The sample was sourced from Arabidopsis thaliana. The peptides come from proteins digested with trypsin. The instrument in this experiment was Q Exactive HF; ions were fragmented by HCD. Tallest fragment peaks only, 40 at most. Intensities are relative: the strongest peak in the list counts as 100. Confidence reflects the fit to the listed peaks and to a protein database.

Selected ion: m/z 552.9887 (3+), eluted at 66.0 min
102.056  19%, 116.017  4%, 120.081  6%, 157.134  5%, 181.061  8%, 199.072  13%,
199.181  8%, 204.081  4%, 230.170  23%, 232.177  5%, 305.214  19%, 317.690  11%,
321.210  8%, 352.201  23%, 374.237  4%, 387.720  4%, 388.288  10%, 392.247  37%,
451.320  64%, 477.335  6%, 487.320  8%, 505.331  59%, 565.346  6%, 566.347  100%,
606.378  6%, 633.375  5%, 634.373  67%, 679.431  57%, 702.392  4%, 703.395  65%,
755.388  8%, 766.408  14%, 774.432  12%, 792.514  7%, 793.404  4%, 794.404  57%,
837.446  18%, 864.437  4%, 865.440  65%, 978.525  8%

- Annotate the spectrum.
  y(1) = 451.320, y(2) = 566.347, y(3) = 679.431, y(4) = 792.514, b(1) = 392.247, b(2) = 505.331, b(3) = 634.373, b(4) = 794.404, b(5) = 865.440, b(6) = 978.525, b(2)-H2O = 487.320, a(2) = 477.335, a(3) = 606.378, a(4) = 766.408, a(5) = 837.446, immonium E = 102.056, whole tag = 305.214

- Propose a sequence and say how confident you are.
  1. (tmtpro)-SIEC(cam)AIIDK(tmtpro), probability 0.99

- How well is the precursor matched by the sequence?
  theoretical_mz=552.9877; error=+1.8 ppm.

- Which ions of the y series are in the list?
  y1, y2, y3 and y4.

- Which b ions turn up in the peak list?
  b1, b2, b3, b4, b5 and b6.

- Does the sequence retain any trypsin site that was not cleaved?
  No missed sites.